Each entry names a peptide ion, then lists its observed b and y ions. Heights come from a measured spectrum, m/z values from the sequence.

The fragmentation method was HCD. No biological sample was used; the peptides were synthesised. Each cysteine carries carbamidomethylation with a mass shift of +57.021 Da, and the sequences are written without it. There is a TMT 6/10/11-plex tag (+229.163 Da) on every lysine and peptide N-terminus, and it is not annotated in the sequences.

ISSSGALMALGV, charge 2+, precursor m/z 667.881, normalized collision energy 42
118.086 2 y1
175.108 5 y2
288.192 2 y3
343.254 8 b1
430.286 4 b2
517.318 3 b3
604.350 4 b4
661.372 28 b5
731.412 4 y8
732.409 100 b6
845.493 72 b7
976.534 13 b8
1047.571 4 b9

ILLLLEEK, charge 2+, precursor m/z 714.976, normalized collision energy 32
343.254 100 b1
376.276 48 y1
456.338 86 b2
487.310 2 y6++
505.318 50 y2
569.422 94 b3
634.361 64 y3
682.506 83 b4
747.445 87 y4
795.591 44 b5
860.529 86 y5
924.633 39 b6
973.613 68 y6
1053.676 25 b7
1086.697 100 y7

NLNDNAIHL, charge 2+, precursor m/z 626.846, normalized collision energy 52
269.161 33 y2
344.213 100 b1
457.297 36 b2
571.340 27 b3
686.367 80 b4
800.410 29 b5
871.447 2 b6

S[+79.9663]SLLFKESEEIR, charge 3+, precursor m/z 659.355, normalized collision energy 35
175.119 65 y1
288.203 100 y2
397.169 16 b1
417.246 11 y3
484.201 2 b2
546.288 3 y4
560.314 6 y7++
597.285 5 b3
607.851 8 b6++
633.848 17 y8++
672.372 15 b7++
690.390 13 y9++
710.369 6 b4
746.932 7 y10++
762.363 5 y6
780.410 8 b9++
790.448 19 y11++
844.931 23 b10++
901.473 6 b11++